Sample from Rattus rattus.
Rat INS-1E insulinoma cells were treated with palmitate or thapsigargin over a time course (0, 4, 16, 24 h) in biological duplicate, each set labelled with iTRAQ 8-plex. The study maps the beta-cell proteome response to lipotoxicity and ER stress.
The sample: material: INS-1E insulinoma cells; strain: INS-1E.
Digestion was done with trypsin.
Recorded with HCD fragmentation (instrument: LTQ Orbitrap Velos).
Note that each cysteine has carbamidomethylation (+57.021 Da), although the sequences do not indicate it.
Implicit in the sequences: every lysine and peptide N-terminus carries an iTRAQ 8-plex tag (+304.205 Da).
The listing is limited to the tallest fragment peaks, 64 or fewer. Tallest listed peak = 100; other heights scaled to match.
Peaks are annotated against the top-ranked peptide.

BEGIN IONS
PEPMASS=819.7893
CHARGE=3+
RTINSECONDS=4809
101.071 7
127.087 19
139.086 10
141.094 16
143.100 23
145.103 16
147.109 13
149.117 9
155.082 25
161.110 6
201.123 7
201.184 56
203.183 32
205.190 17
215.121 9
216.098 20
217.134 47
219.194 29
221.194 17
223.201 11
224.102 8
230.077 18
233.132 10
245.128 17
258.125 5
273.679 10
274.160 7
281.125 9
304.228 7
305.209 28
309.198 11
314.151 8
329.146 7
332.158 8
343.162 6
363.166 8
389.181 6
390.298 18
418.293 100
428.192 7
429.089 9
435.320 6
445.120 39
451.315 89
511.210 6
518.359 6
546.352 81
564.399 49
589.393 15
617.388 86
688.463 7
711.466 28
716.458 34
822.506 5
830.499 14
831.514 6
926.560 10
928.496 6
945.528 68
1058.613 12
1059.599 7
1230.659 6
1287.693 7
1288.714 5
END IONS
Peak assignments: 451.315 = y1 +K | 564.399 = y2 +I | 711.466 = y3 +F | 926.560 = y5 +SQ | 418.293 = b1 +I | 546.352 = b2 +Q | 617.388 = b3 +A | 716.458 = b4 +V | 830.499 = b5 +N | 945.528 = b6 +D | 1058.613 = b7 +I | 1230.659 = b9 +GD | 822.506 = y4-NH3 | 928.496 = b6-NH3 | 390.298 = a1 | 518.359 = a2 | 589.393 = a3 | 688.463 = a4 | 127.087 = internal-GP-CO | 155.082 = internal-GP | 216.098 = internal-SQ | 217.134 = internal-PF-CO | 230.077 = internal-ND | 245.128 = internal-PF | 314.151 = internal-PFS-H2O | 329.146 = internal-VND | 332.158 = internal-PFS | 343.162 = internal-NDI | 363.166 = internal-FSQ | 389.181 = internal-GPFS | 101.071 = immonium Q | 305.209 = tag ion | 831.514 = b5+i | 1059.599 = b7+i
Rank 1: IQAVNDIGDGPFSQFIK (99%)
Modifications: only the fixed ones; Formula: C98[13C]14H177N27[15N]2O32; Precursor mass error: -2.6 ppm; Explained intensity: 68%; Cleavages seen: 12 of 16; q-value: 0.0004